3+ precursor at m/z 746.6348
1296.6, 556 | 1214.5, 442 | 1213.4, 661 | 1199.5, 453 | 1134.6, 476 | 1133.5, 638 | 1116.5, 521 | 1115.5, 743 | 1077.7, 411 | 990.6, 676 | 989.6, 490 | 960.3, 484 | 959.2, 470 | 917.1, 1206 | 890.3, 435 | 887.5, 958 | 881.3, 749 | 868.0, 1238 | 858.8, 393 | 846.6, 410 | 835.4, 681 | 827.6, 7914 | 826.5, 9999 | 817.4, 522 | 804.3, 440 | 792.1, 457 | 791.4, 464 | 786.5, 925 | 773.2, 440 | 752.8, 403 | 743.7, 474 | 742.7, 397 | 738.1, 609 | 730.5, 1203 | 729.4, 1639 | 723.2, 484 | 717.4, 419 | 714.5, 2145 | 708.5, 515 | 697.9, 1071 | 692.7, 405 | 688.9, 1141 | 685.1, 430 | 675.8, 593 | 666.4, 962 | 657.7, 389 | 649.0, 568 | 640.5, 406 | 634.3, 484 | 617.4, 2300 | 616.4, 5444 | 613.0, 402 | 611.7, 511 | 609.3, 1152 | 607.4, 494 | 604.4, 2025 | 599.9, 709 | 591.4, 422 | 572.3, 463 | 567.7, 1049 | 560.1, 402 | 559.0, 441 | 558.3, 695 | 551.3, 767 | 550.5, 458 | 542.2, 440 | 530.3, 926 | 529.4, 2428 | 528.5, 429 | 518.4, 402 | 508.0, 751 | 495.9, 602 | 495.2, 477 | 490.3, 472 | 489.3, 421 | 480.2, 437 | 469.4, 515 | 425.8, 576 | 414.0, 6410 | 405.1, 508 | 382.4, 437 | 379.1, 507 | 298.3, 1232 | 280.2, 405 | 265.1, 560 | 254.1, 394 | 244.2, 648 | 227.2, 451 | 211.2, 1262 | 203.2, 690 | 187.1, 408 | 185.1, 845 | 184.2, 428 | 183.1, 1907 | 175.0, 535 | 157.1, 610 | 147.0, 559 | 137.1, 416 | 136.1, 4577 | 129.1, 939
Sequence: SRS[Phospho]S[Phospho]SVGS[Phospho]SSSYPISPAVSR
Assignment confidence: 50%
Competing matches: SRS[Phospho]S[Phospho]SVGSS[Phospho]SSYPISPAVSR, probability 15%; SRS[Phospho]S[Phospho]SVGSSS[Phospho]SYPISPAVSR, probability 5%; SRS[Phospho]SSVGSSS[Phospho]S[Phospho]YPISPAVSR, probability 5%
The fragments leave the site open.
Neutral mass: 2236.883 Da
Assignments (top candidate):
ion	m/z
y(8)	826.5
y(8)(2+)	414.0
y(6)	616.4
imm Y	136.1
y(5)	529.4
y(6) M+1	617.4
y(7)	729.4
y(14)-H3PO4(2+)	688.9
b(12)-H2O(2+)	697.9
b(6)-H3PO4	666.4
y(5) M+1	530.3
y(14)(2+)	738.1
y(1)	175.0
b(7)-NH3	804.3
b(4)-H3PO4	480.2
b(9)-H3PO4(2+)	489.3
b(12)-H3PO4(2+)	657.7

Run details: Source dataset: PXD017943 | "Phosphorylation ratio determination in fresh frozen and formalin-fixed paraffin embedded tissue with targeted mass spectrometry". organism=Homo sapiens. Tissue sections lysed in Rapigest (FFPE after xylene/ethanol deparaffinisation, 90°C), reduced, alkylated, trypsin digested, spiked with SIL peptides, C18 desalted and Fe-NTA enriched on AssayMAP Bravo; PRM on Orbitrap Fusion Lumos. Conditions of this sample: material: fresh frozen brain tissue; clinical group: glioblastoma multiforme. Spectrometer: Orbitrap Fusion Lumos. Fragment m/z values are accurate only to about 0.5.